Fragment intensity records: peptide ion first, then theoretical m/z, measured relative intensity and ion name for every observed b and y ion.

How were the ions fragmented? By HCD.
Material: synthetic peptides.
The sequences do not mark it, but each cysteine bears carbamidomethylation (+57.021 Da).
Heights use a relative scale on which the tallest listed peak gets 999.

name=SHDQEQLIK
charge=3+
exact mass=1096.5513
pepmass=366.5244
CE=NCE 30
 ProductMz     Height Annotation
   147.113        999         y1
   187.144         20       y3^2
   225.098        729         b2
   260.197        619         y2
   299.117         20       b5^2
   340.125        400         b3
   363.146         20       b6^2
   373.281        380         y3
   468.184        460         b4
   501.340         90         y4
   597.226        230         b5
   630.382         30         y5
   725.285         90         b6
//

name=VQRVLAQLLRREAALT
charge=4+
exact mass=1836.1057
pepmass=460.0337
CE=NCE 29
 ProductMz     Height Annotation
   120.066         70         y1
   192.621         10       b3^2
   242.156         20       b4^2
   384.235         30         b3
   465.280         10       y8^2
   483.304         40         b4
   511.983         20      b13^3
   521.822         50       y9^2
   535.662        150      b14^3
   537.334        140      y14^3
   573.356        180      b15^3
   580.020        999      y15^3
   585.851         90      y10^2
   596.388         20         b5
   621.370        250      y11^2
   677.912         80      y12^2
   727.446         20      y13^2
//

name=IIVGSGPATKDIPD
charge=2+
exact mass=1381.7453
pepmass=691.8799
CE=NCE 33
 ProductMz     Height Annotation
   227.175        370         b2
   231.098        999         y2
   326.244         30         b3
   383.265         10         b4
   428.724         20       y8^2
   587.304         20         y5
   688.351         20         y6
   796.456         10         b9
   856.441         30         y8
   913.463         20         y9
  1000.495         10        y10
  1039.578        140        b11
  1057.516         60        y11
  1152.662        120        b12
  1156.584         60        y12
//

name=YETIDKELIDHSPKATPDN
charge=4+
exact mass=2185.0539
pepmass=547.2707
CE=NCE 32
 ProductMz     Height Annotation
   133.061        999         y1
   248.088        101         y2
   293.113        658         b2
   345.140        392         y3
   371.690         25       y7^2
   394.161        139         b3
   446.188         51         y4
   453.226         51      b11^3
   482.237         13      b12^3
   483.736         63       y9^2
   507.245         13         b4
   541.249         38      y10^2
   580.965         25      b15^3
   597.791         63      y11^2
   598.307         63      y16^3
   614.648         51      b16^3
   631.990        139      y17^3
   645.320         51         y6
   654.333         51      y12^2
   675.004         63      y18^3
   679.335        126      b11^2
   685.341        114      b18^3
   718.854         38      y13^2
   722.851         38      b12^2
   742.373        215         y7
   771.378         38      b13^2
   782.902         25      y14^2
   829.405         89         y8
   835.425         25      b14^2
   840.415        114      y15^2
   879.409         63         b7
   896.957         25      y16^2
   921.468         38      b16^2
   992.494         25         b8
  1105.578         13         b9
  1220.604         38        b10
//

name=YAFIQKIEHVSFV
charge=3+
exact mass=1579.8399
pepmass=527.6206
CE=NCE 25
 ProductMz     Height Annotation
   118.086        250         y1
   235.108        490         b2
   265.155        150         y2
   352.187         50         y3
   382.176         90         b3
   451.255         20         y4
   479.771         10       y8^2
   495.260         30         b4
   543.801         70       y9^2
   565.803         80       b9^2
   588.314         40         y5
   600.343        170      y10^2
   615.338        190      b10^2
   623.319         20         b5
   658.854        310      b11^2
   673.877        999      y11^2
   709.396        589      y12^2
   717.357         40         y6
   732.388        190      b12^2
   830.441         40         y7
   958.536         40         y8
   993.540         10         b8
  1086.594         30         y9
  1229.668         20        b10
//

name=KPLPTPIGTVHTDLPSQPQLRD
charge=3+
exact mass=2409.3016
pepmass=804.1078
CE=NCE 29
 ProductMz     Height Annotation
   134.045         17         y1
   226.155         34         b2
   339.239         85         b3
   470.746         34       y8^2
   571.340         51      b11^2
   621.864         17      b12^2
   628.341         68         y5
   679.377        169      b13^2
   703.855         34      y12^2
   735.919         85      b14^2
   803.913        999      y14^2
   937.492         85      y17^2
   940.485        237         y8
  1004.614         34        b10
  1036.542        102      y19^2
  1053.569         51         y9
  1093.084         17      y20^2
  1141.611         34      y21^2
  1168.596         51        y10
  1269.643         34        y11
//

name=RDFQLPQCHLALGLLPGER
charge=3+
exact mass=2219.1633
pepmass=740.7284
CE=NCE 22
 ProductMz     Height Annotation
   175.119         30         y1
   272.135         20         b2
   458.236        140         y4
   523.248         20       b8^2
   547.262         20         b4
   571.320         80         y5
   588.348         30      y11^2
   591.777        240       b9^2
   648.319        400      b10^2
   660.346        100         b5
   668.364         20      y12^2
   683.838        400      b11^2
   732.393         50      y13^2
   740.380        999      b12^2
   768.891        100      b13^2
   780.919        110      y14^2
   825.433        120      b14^2
   837.461         10      y15^2
   854.509        190         y8
   881.975        150      b15^2
   885.458         30         b7
   925.547        280         y9
   975.025         20      y17^2
  1023.533         30      b18^2
  1038.631         80        y10
  1045.488         40         b8
  1175.690         10        y11
  1182.547         20         b9
//

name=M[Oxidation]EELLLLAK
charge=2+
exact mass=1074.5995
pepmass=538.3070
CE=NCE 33
 ProductMz     Height Annotation
   147.113        619         y1
   218.150        999         y2
   277.085        569         b2
   331.234        689         y3
   406.128        519         b3
   444.318        799         y4
   519.212        220         b4
   557.402        699         y5
   632.296        170         b5
   670.486        779         y6
   745.380        130         b6
   799.529        969         y7
   858.464         30         b7
   928.571        340         y8
//

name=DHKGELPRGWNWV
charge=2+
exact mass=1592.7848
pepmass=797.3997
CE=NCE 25
 ProductMz     Height Annotation
   253.093        500         b2
   381.188        166         b3
   671.357        333      y11^2
   738.860        333      b12^2
   739.886        999      y12^2
   914.463        166         y7
  1213.611        500        y10
//

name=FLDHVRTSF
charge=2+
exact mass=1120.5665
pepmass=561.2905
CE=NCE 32
 ProductMz     Height Annotation
   166.086        120         y1
   253.118         40         y2
   261.160        130         b2
   354.166         20         y3
   373.701        410       y6^2
   376.187         70         b3
   384.711         60       b6^2
   431.214        440       y7^2
   435.235         30       b7^2
   478.751        180       b8^2
   487.756        450       y8^2
   510.267        240         y4
   513.246         70         b4
   609.336        380         y5
   612.314         40         b5
   746.394        470         y6
   768.415         30         b6
   861.421        999         y7
   956.495         30         b8
   974.505        130         y8
//

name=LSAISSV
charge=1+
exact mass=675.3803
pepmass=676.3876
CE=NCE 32
 ProductMz     Height Annotation
   201.123        360         b2
   205.118        260         y2
   272.160        999         b3
   292.150        160         y3
   385.245        220         b4
   405.234        100         y4
   472.277        120         b5
   559.309         60         b6
//

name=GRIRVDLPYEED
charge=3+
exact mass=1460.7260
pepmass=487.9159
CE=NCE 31
 ProductMz     Height Annotation
   134.045        310         y1
   263.087         40         y2
   349.209        270       b6^2
   405.751        280       b7^2
   454.277        110       b8^2
   535.809        559       b9^2
   600.330        999      b10^2
   664.852        410      b11^2
   697.410         70         b6
   810.494         10         b7
//

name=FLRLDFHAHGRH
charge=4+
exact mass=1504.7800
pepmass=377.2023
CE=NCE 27
 ProductMz     Height Annotation
   156.077        140         y1
   185.103         20       y3^2
   209.134         10       b3^2
   238.790         20       y6^3
   253.633         80       y4^2
   287.812        110       y7^3
   289.151        140       y5^2
   323.190         20       b5^2
   357.681        110       y6^2
   369.199        180         y3
   415.883        180      y10^3
   417.261         20         b3
   431.215        170       y7^2
   450.911         20      b11^3
   453.578        999      y11^3
   465.253         10       b7^2
   488.728         30       y8^2
   506.258        190         y4
   545.271         20       y9^2
   569.301         10       b9^2
   577.295        140         y5
   645.372        230         b5
   792.440         50         b6
//